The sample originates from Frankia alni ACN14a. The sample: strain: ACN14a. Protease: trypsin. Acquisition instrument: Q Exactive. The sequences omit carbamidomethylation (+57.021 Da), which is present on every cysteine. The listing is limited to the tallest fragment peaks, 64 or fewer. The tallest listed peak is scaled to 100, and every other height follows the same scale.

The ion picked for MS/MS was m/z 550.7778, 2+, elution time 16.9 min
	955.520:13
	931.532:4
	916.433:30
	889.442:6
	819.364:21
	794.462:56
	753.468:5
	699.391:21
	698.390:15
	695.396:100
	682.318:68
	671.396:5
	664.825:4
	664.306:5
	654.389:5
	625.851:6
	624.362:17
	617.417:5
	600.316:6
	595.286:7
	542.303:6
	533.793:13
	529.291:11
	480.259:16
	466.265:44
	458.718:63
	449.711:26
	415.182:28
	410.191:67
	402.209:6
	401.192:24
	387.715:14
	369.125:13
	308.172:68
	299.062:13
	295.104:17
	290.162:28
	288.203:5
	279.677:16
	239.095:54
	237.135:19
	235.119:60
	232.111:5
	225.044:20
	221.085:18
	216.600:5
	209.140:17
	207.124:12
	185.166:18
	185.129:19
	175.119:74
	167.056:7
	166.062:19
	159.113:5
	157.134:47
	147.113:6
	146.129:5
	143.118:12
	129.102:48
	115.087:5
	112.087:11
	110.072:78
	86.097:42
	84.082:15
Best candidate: ALPHSDYAAR
Confidence in the match: 99%
PTMs: none
Elemental formula: C48H73N15O15
Monoisotopic mass: 1099.5411 Da
Precursor error: -0.0 ppm
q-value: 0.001
Measured neutral mass: 1099.541 Da
Order not shown by the fragments: A1-L2, Y7-A9
Interpreted peaks: imm. H at 110.072, y1 at 175.119, y6 at 682.318, y7(2+) at 410.191, y8(2+) at 458.718, a2 at 157.134, imm. L/I at 86.097, y8 at 916.433, y8-H2O(2+) at 449.711, y7-H2O(2+) at 401.192, b2 at 185.129, y4 at 480.259, imm. R-NH3 at 112.087, y5 at 595.286, y6-H2O at 664.306
Likely co-fragmented peptide: GLHVAQAHLR, 2+, precursor 551.32. Ions: y2 at 288.203, b3 at 308.172, y5 at 624.362, y6 at 695.396, y7 at 794.462